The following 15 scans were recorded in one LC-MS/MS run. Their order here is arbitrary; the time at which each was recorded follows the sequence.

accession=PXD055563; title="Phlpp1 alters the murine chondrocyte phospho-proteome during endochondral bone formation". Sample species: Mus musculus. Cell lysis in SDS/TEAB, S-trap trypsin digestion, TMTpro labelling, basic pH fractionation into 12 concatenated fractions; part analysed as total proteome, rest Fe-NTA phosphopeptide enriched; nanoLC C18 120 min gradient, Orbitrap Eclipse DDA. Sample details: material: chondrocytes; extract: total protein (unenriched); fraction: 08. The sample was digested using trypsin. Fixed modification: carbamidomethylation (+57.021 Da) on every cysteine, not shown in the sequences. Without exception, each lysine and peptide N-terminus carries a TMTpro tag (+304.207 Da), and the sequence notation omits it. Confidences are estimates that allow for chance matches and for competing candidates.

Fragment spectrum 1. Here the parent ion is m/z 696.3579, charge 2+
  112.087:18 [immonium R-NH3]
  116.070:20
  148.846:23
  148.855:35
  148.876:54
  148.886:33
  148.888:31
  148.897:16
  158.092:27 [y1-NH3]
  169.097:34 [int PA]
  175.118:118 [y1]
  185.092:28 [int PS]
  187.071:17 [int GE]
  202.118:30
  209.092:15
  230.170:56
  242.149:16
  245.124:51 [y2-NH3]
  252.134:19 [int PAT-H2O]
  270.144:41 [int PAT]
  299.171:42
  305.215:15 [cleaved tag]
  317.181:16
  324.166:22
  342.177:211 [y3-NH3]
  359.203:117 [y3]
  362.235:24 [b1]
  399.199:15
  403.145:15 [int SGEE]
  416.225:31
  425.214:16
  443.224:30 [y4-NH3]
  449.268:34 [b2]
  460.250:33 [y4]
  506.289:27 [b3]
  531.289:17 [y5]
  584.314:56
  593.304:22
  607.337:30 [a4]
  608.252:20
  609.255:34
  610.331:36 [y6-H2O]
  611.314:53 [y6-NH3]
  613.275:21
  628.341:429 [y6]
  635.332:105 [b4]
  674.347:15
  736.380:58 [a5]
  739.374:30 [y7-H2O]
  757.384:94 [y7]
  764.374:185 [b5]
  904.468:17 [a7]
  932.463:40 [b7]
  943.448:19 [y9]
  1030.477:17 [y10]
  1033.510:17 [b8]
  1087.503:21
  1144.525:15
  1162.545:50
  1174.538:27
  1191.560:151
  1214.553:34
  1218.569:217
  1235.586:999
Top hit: GSGEEPATPSR - 0.99
Elution time: 27.2 minutes

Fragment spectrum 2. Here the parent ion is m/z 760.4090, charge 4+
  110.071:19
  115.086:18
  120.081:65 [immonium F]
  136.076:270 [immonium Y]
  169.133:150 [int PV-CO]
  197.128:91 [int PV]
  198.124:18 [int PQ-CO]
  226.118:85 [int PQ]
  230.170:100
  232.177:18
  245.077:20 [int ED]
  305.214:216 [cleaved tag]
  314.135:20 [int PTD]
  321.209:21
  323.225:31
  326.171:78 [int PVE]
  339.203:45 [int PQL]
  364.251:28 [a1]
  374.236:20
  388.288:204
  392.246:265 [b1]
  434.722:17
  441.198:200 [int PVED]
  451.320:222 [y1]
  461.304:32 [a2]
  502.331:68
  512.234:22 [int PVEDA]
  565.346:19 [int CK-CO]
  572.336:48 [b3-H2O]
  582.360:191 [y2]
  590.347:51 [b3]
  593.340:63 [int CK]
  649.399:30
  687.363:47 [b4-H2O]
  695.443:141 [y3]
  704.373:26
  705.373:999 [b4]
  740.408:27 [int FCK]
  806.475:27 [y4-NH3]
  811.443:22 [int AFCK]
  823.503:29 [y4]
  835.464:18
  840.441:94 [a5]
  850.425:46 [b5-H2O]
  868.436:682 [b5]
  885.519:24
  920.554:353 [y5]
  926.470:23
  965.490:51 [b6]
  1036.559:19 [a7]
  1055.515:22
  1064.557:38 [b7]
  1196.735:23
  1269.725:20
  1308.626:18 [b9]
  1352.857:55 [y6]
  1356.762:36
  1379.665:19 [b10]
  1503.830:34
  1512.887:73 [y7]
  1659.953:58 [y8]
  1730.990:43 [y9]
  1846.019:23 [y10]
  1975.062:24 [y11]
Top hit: SPTDYPVEDAFCKPQLMK - 0.99
Elution time: 95.4 minutes

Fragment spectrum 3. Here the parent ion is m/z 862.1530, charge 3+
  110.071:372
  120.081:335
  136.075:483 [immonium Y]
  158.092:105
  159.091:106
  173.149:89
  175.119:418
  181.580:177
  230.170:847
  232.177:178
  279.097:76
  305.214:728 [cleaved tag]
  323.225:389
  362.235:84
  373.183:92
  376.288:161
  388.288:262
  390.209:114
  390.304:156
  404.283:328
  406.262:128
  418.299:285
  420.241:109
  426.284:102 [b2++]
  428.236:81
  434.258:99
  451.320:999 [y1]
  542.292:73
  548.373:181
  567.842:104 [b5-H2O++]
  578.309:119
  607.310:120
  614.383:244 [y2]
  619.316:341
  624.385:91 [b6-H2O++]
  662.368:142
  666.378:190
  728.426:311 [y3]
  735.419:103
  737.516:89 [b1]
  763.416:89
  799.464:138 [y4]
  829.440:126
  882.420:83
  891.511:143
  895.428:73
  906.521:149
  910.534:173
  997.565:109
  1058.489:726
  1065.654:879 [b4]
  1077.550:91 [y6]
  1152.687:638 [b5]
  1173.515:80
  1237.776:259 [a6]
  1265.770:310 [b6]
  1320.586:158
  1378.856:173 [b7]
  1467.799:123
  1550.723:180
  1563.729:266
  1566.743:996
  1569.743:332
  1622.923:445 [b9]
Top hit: KNVDSILEDYANYK - 0.99
Elution time: 97.7 minutes

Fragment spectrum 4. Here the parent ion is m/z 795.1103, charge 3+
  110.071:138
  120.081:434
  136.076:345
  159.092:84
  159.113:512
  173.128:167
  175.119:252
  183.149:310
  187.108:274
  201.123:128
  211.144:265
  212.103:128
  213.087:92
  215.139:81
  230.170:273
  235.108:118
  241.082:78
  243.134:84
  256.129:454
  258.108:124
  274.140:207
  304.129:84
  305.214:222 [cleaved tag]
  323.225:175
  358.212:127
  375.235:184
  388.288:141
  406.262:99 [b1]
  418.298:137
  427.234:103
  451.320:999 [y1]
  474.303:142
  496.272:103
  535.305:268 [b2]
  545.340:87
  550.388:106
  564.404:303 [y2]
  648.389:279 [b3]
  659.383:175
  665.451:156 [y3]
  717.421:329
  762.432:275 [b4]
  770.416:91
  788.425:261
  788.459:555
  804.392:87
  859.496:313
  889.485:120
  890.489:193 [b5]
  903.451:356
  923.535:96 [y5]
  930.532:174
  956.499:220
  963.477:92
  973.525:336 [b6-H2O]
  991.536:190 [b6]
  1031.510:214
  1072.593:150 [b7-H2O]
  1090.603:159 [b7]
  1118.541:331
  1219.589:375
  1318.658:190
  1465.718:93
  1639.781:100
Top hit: TELNQTVQELEETLK - 0.99
Elution time: 117.8 minutes

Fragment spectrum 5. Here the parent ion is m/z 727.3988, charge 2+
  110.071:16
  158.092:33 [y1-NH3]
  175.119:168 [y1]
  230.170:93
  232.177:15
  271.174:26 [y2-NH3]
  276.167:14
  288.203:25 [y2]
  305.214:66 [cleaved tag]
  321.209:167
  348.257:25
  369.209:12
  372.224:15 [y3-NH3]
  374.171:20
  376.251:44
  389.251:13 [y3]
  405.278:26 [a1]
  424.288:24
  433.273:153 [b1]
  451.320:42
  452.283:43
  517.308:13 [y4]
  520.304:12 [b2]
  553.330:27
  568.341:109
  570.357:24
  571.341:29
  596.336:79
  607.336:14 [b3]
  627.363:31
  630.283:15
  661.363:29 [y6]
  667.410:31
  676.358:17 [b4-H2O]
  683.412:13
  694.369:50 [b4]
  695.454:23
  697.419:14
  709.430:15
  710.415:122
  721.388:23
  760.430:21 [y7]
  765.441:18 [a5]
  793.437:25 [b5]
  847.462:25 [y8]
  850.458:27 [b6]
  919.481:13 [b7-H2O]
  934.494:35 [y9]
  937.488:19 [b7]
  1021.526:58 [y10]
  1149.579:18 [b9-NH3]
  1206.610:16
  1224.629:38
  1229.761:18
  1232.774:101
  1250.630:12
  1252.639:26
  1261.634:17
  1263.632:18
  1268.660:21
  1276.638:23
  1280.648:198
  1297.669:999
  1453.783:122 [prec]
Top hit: QSSSVGSQTLR - 0.99
Elution time: 36.1 minutes

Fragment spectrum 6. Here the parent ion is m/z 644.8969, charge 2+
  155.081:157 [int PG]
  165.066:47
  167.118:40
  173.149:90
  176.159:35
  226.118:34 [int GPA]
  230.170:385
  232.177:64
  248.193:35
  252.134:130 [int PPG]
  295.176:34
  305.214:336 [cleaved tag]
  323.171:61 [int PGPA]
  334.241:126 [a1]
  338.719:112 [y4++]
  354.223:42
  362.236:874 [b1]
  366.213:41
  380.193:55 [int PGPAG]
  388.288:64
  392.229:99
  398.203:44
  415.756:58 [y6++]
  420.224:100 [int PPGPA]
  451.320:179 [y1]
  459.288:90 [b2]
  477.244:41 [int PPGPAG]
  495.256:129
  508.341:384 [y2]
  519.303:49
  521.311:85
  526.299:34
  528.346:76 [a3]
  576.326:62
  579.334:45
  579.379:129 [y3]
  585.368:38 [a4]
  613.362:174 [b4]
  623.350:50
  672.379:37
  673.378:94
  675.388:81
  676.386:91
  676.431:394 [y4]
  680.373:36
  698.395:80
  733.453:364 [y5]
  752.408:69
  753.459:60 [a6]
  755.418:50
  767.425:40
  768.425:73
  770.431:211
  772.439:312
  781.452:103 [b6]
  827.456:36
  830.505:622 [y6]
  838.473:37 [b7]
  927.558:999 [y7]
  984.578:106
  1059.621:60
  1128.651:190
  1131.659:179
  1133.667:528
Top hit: GPPGPAGK - 0.99
Elution time: 45.0 minutes

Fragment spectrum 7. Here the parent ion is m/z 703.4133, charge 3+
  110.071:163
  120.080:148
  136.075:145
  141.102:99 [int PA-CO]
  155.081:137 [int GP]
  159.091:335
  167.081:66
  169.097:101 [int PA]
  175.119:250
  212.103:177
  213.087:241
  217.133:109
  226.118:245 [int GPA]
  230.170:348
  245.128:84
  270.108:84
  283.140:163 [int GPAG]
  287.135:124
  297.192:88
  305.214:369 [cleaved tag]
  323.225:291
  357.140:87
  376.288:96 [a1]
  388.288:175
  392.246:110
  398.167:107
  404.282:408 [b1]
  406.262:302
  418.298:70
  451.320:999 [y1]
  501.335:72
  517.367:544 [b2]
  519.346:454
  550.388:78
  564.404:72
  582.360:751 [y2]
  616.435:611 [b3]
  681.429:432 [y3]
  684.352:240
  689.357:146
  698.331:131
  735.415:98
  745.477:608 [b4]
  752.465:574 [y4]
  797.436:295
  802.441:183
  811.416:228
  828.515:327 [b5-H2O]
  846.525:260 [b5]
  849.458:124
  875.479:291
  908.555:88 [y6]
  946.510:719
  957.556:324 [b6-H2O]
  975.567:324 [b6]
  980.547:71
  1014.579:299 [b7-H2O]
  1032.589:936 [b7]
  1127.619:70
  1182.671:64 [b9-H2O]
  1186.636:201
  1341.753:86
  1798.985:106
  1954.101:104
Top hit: VLVETEGPAGVAVMK - 0.99
Elution time: 96.0 minutes

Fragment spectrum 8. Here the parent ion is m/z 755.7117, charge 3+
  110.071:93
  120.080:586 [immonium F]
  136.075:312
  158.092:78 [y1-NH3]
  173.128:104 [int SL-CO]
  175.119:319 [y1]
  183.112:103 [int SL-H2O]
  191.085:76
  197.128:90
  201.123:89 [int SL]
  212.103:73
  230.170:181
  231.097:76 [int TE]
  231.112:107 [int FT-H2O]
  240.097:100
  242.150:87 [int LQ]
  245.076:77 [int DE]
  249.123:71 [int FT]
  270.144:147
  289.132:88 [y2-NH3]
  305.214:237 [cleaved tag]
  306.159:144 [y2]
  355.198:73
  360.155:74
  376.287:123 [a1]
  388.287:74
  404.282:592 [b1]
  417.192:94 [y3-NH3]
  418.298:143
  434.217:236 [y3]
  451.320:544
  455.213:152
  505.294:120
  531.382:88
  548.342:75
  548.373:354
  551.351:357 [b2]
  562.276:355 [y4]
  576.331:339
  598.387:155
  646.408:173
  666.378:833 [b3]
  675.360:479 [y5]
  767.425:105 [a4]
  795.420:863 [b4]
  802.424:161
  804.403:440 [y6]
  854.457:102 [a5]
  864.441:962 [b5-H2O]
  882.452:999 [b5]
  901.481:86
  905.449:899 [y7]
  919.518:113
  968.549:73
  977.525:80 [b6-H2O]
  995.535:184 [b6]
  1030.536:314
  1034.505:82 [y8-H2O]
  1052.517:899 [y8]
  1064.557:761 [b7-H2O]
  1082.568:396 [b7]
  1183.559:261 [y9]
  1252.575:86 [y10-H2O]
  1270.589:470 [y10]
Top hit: VFDESLSMFTELQQMR - 0.99
Elution time: 125.0 minutes

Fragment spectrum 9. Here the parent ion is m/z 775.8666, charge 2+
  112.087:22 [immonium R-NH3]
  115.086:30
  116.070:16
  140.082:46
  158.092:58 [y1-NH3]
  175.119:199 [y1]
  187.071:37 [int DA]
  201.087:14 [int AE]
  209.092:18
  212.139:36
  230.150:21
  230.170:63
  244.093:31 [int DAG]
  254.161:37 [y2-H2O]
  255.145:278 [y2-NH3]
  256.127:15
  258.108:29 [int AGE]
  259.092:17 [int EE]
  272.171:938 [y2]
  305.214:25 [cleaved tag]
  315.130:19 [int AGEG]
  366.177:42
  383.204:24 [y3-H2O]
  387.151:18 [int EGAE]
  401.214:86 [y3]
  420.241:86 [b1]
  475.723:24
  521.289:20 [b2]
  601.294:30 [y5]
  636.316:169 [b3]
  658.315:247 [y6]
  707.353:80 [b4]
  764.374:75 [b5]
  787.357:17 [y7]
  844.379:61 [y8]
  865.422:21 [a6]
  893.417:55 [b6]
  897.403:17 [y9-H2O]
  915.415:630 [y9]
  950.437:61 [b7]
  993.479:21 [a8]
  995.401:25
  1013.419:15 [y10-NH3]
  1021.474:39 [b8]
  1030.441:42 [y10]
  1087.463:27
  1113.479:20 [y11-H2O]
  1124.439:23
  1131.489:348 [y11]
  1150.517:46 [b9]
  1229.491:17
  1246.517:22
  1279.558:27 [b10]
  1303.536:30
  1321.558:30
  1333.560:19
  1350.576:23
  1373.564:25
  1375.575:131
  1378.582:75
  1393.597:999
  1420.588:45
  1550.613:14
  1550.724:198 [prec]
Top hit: DTDAGEGAEEPR - 0.99
Elution time: 28.6 minutes

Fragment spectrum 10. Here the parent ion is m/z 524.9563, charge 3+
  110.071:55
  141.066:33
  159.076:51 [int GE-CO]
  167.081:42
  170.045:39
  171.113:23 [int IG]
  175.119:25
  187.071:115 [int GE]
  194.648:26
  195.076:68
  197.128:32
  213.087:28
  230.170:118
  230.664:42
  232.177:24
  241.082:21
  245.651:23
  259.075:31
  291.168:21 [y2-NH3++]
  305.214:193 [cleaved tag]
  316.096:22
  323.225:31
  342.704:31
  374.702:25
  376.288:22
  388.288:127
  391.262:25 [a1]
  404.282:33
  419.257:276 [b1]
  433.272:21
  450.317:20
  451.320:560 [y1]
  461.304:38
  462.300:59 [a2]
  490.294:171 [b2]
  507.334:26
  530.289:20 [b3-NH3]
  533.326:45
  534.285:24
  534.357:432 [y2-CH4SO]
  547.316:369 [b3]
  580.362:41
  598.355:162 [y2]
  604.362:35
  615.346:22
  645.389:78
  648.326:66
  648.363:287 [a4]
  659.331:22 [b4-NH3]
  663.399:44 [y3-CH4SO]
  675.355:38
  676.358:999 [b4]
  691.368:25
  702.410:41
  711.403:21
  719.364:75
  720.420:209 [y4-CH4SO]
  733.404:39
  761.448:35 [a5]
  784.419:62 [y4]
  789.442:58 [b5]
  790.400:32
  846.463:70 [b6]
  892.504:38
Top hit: NAGEIGEM[+15.9949]K - 0.99
Elution time: 47.3 minutes

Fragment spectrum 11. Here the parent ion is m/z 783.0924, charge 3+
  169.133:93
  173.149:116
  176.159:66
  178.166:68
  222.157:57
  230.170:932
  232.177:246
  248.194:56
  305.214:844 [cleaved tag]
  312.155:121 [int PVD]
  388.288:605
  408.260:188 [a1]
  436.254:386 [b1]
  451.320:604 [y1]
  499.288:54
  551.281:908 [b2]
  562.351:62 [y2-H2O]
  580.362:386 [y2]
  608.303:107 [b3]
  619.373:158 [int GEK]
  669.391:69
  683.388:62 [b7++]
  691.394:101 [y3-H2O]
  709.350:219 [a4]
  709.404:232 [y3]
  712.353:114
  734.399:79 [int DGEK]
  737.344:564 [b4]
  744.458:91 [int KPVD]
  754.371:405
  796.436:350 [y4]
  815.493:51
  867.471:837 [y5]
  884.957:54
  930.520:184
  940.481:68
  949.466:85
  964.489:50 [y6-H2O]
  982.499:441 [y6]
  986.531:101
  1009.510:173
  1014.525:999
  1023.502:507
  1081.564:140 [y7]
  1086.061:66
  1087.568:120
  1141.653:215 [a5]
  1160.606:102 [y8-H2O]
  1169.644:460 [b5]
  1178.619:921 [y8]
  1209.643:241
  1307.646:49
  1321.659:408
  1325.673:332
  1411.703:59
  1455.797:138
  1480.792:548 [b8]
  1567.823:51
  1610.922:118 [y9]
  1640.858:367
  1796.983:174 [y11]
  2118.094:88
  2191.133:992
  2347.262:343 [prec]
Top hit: MDGEKPVDASEEK - 0.99
Elution time: 55.1 minutes

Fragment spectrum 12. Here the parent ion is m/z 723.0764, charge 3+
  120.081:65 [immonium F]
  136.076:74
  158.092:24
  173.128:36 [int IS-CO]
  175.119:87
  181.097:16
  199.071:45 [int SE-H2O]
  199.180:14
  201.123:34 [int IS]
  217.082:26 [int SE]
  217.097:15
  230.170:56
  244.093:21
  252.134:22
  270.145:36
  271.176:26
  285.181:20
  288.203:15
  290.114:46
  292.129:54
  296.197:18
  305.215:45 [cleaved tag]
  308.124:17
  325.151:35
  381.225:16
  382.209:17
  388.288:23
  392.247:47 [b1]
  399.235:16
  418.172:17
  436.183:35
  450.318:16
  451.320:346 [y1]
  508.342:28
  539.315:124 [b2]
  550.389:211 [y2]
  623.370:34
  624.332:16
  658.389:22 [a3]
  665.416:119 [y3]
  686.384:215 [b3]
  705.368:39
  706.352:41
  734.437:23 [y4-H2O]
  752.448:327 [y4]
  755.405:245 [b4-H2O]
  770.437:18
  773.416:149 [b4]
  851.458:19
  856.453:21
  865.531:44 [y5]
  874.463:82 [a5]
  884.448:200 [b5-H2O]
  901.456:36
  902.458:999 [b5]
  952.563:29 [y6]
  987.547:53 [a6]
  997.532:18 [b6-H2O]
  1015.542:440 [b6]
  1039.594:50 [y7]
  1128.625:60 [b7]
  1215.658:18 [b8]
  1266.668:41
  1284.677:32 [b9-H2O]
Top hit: SFFSEIISSISDVK - 0.99
Elution time: 131.7 minutes

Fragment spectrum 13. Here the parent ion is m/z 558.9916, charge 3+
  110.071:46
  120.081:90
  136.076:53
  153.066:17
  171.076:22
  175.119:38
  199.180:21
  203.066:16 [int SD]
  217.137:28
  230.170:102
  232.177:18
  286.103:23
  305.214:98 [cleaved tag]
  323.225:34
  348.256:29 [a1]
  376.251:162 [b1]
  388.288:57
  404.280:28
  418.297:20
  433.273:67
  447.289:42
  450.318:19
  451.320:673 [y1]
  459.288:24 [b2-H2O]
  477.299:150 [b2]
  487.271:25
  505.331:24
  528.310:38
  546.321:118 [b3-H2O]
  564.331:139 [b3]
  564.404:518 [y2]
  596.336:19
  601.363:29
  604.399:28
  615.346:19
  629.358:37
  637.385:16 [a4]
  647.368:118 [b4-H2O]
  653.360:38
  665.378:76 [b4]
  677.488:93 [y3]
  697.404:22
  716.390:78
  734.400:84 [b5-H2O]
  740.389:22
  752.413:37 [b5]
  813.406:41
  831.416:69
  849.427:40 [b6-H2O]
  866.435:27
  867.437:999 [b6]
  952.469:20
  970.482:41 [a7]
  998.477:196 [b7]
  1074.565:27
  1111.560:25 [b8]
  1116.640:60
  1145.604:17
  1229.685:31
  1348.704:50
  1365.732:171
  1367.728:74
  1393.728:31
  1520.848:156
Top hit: ATSTSDMLLK - 0.99
Elution time: 78.5 minutes

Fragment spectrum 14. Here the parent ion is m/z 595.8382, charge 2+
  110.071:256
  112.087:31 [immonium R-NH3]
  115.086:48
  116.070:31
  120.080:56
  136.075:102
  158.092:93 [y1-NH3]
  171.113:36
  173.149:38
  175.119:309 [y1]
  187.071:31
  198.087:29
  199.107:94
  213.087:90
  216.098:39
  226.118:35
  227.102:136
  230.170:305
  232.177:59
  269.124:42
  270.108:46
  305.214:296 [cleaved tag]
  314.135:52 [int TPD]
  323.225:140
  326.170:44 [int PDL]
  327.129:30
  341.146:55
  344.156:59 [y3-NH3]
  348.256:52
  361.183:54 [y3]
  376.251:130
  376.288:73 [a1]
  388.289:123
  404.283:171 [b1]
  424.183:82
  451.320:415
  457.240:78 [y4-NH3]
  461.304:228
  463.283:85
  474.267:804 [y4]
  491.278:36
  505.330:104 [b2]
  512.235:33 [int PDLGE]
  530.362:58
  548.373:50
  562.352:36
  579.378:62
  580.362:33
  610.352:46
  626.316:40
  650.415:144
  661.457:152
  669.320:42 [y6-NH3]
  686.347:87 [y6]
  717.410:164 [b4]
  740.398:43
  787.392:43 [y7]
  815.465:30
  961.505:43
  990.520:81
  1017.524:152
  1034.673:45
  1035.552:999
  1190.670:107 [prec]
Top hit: VTPDLGER - 0.98
Elution time: 53.8 minutes

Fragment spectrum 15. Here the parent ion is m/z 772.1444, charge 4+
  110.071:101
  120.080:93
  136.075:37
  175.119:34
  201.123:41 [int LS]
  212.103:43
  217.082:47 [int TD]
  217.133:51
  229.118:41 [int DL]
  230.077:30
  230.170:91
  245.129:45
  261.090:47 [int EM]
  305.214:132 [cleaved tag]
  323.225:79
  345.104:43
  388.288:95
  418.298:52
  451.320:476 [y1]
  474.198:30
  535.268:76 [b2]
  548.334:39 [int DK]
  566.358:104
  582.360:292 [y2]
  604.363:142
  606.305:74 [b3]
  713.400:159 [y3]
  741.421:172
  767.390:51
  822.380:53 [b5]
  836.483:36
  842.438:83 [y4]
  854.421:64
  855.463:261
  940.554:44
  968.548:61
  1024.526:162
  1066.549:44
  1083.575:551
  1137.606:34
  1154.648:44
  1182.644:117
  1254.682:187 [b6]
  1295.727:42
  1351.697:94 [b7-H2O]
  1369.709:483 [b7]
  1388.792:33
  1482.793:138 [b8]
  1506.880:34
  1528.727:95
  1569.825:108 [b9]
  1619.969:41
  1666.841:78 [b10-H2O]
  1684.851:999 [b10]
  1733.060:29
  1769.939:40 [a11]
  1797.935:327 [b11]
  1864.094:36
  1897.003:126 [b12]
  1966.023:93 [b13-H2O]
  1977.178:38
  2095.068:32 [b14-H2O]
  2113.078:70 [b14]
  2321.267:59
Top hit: DDATDKDLSDLVSEMEMMK - 0.99
Elution time: 119.5 minutes